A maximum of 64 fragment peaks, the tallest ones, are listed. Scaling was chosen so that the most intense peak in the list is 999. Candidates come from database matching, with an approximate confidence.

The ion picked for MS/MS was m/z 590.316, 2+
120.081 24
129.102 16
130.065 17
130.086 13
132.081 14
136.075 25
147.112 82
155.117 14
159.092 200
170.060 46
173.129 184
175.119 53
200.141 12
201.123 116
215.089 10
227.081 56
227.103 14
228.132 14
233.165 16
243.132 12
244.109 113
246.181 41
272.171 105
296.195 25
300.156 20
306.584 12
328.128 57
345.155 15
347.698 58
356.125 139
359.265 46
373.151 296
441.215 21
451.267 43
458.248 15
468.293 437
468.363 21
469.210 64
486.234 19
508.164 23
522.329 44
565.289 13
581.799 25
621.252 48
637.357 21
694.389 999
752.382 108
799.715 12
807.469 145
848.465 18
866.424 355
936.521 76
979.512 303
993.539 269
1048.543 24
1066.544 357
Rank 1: LSLNDDYLVK
Confidence in the match: 99%
Other candidates: -
Mods: none
Elemental formula: C53H86N12O18
Calculated monoisotopic mass: 1178.6183 Da
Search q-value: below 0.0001
Source protein: Uncharacterized protein LOC113496472 (LOC113496472, A0A7E5VT48)
Position in protein: 91-100
Order taken from the database: none
Annotated peaks:
- y9, 1066.544
- y7, 866.424
- y8, 979.512
- a2, 173.129
- b2, 201.123
- y6, 752.382
- y1, 147.112
- y3, 359.265
- y4, 522.329
- y2, 246.181
- imm Y, 136.075
- b3-18, 296.195
- parent-17(2+), 581.799
- y9-18, 1048.543
- internal NDDY, 508.164
- y5, 637.357
- y1-18, 129.102
- y1-17, 130.086

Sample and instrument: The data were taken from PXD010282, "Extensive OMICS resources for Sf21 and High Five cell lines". Organisms in this study: Spodoptera frugiperda and Trichoplusia ni. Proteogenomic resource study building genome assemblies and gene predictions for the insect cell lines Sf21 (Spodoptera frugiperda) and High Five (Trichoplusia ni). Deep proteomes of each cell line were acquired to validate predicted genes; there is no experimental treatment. Recorded for this sample: strain: High Five; material: cells; extract: tryptic peptides, high pH reversed-phase prefractionated; method: MaxQuant Andromeda peak list, HCD FTMS. The peptides come from proteins digested with trypsin. Multiply charged fragments may be listed at their singly charged m/z, since the data were charge-deconvoluted.